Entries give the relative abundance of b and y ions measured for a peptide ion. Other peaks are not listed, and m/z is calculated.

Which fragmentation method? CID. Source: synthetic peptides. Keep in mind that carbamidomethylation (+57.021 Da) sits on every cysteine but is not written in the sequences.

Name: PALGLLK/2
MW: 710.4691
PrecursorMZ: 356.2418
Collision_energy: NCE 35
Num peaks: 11
147.113 17 y(1)
169.097 39 b(2)
260.197 6 y(2)
282.181 10 b(3)
339.203 5 b(4)
373.281 2 y(3)
430.302 27 y(4)
452.287 21 b(5)
543.386 100 y(5)
565.371 13 b(6)
614.424 56 y(6)

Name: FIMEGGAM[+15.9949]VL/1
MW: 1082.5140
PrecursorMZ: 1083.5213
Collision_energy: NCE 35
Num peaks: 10
378.206 1 y(3)
506.264 1 y(5)
563.286 9 y(6)
578.264 2 b(5)
635.286 3 b(6)
692.328 22 y(7)
706.323 12 b(7)
823.369 20 y(8)
853.358 28 b(8)
952.427 100 b(9)

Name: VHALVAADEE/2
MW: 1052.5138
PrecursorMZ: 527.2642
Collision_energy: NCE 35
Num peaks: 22
148.060 2 y(1)
237.135 4 b(2)
260.666 3 b(5)++
277.103 15 y(2)
296.184 4 b(6)++
308.172 5 b(3)
331.703 3 b(7)++
389.216 12 b(8)++
392.130 33 y(3)
421.256 31 b(4)
453.738 56 b(9)++
463.167 57 y(4)
477.730 100 y(9)++
520.324 64 b(5)
534.204 16 y(5)
591.361 58 b(6)
633.273 12 y(6)
662.398 82 b(7)
746.357 10 y(7)
777.425 58 b(8)
817.394 5 y(8)
906.468 98 b(9)

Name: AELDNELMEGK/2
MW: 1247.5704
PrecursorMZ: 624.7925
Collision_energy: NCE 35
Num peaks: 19
201.087 23 b(2)
204.134 14 y(2)
314.171 10 b(3)
333.177 28 y(3)
429.198 12 b(4)
464.217 41 y(4)
524.753 100 y(9)++
543.241 6 b(5)
577.301 27 y(5)
589.274 8 y(10)++
672.284 9 b(6)
706.344 13 y(6)
785.368 15 b(7)
820.387 33 y(7)
916.408 19 b(8)
935.414 65 y(8)
1045.451 27 b(9)
1048.498 100 y(9)
1102.472 5 b(10)

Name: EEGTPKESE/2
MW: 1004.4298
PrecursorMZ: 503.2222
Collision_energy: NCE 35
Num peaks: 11
148.060 1 y(1)
235.092 3 y(2)
259.092 3 b(2)
374.180 2 y(7)++
417.162 4 b(4)
429.696 1 b(8)++
492.230 3 y(4)
589.283 100 y(5)
690.330 1 y(6)
747.352 7 y(7)
858.384 1 b(8)

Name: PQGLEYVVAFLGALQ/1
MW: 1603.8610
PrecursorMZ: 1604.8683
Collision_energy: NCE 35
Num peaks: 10
525.267 4 b(5)
688.330 8 b(6)
787.398 15 b(7)
886.467 21 b(8)
957.504 21 b(9)
1104.572 30 b(10)
1217.656 48 b(11)
1274.678 19 b(12)
1345.715 80 b(13)
1458.799 100 b(14)

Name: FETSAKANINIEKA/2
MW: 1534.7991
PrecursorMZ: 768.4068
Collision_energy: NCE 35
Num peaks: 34
218.150 5 y(2)
277.118 11 b(2)
347.193 19 y(3)
368.187 2 b(7)++
378.166 10 b(3)
425.209 1 b(8)++
436.745 2 y(8)++
460.277 11 y(4)
465.198 4 b(4)
481.751 3 b(9)++
500.793 6 y(9)++
536.235 14 b(5)
538.772 9 b(10)++
574.320 27 y(5)
579.828 15 y(11)++
595.314 18 b(11)++
630.351 100 y(12)++
659.836 12 b(12)++
664.330 9 b(6)
687.404 19 y(6)
694.873 6 y(13)++
723.883 37 b(13)++
735.367 32 b(7)
801.446 27 y(7)
849.410 11 b(8)
872.484 61 y(8)
962.494 35 b(9)
1000.579 44 y(9)
1071.616 21 y(10)
1076.537 23 b(10)
1158.648 17 y(11)
1189.621 62 b(11)
1259.695 16 y(12)
1318.664 85 b(12)

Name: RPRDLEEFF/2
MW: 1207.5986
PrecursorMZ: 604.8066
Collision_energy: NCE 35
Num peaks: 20
254.161 36 b(2)
263.148 38 b(4)++
313.155 16 y(2)
319.690 5 b(5)++
384.212 47 b(6)++
410.262 10 b(3)
442.197 5 y(3)
448.733 100 b(7)++
522.267 50 b(8)++
525.289 70 b(4)
526.756 12 y(8)++
571.240 2 y(4)
638.373 3 b(5)
684.324 23 y(5)
767.416 3 b(6)
799.351 2 y(6)
896.458 2 b(7)
955.452 28 y(7)
1043.527 1 b(8)
1052.505 16 y(8)

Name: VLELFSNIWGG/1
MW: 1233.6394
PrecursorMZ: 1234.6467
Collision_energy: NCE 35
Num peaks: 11
455.286 1 b(4)
602.355 4 b(5)
633.299 3 y(6)
689.387 2 b(6)
780.367 4 y(7)
803.430 13 b(7)
893.452 5 y(8)
916.514 100 b(8)
1022.494 3 y(9)
1102.593 88 b(9)
1159.615 36 b(10)

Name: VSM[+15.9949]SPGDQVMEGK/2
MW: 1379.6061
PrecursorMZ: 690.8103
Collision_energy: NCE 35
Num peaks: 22
204.134 4 y(2)
333.177 8 y(3)
334.143 4 b(3)
403.689 10 y(7)++
421.175 17 b(4)
464.217 18 y(4)
480.726 4 y(9)++
518.228 2 b(5)
563.286 6 y(5)
575.249 1 b(6)
597.760 38 y(11)++
641.276 26 y(12)++
806.371 3 y(7)
818.335 4 b(8)
863.393 8 y(8)
917.403 12 b(9)
960.445 100 y(9)
1047.478 53 y(10)
1048.444 24 b(10)
1177.486 17 b(11)
1194.513 3 y(11)
1234.508 2 b(12)

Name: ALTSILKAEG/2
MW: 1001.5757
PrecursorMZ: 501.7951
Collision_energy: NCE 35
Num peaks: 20
185.128 3 b(2)
205.082 2 y(2)
276.119 4 y(3)
286.176 12 b(3)
315.695 2 y(6)++
364.239 2 b(7)++
373.208 10 b(4)
399.758 13 b(8)++
404.214 18 y(4)
409.735 6 y(8)++
464.279 100 b(9)++
466.277 8 y(9)++
486.292 27 b(5)
517.298 38 y(5)
599.376 12 b(6)
630.382 23 y(6)
717.414 36 y(7)
727.471 7 b(7)
798.508 11 b(8)
927.551 1 b(9)

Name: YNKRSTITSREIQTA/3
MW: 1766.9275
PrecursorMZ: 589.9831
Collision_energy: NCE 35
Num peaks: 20
191.103 5 y(2)
319.161 1 y(3)
432.245 16 y(4)
482.764 3 b(8)++
509.780 4 y(9)++
560.304 70 y(10)++
561.288 3 y(5)
562.310 4 b(4)
604.331 3 b(10)++
668.852 8 b(11)++
681.870 2 y(12)++
717.389 5 y(6)
725.394 31 b(12)++
745.918 4 y(13)++
750.389 1 b(6)
789.423 100 b(13)++
804.421 4 y(7)
839.947 12 b(14)++
863.473 2 b(7)
905.469 6 y(8)

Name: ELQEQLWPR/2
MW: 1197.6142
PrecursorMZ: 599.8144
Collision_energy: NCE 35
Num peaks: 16
175.119 2 y(1)
243.134 2 b(2)
272.172 42 y(2)
371.193 2 b(3)
458.251 40 y(3)
478.751 11 y(7)++
500.235 2 b(4)
535.293 3 y(8)++
571.335 100 y(4)
628.294 3 b(5)
699.394 6 y(5)
741.378 24 b(6)
828.436 9 y(6)
927.457 23 b(7)
956.495 3 y(7)
1024.510 2 b(8)

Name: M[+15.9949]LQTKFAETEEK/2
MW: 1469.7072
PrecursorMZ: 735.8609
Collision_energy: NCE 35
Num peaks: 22
261.127 5 b(2)
276.155 21 y(2)
389.185 21 b(3)
405.198 5 y(3)
490.233 16 b(4)
491.248 5 y(8)++
506.246 53 y(4)
605.801 11 y(10)++
618.328 5 b(5)
635.288 21 y(5)
662.808 11 b(11)++
706.325 47 y(6)
765.396 11 b(6)
836.433 16 b(7)
853.394 100 y(7)
965.476 42 b(8)
981.489 37 y(8)
1066.524 5 b(9)
1082.536 68 y(9)
1195.566 37 b(10)
1210.595 21 y(10)
1324.609 21 b(11)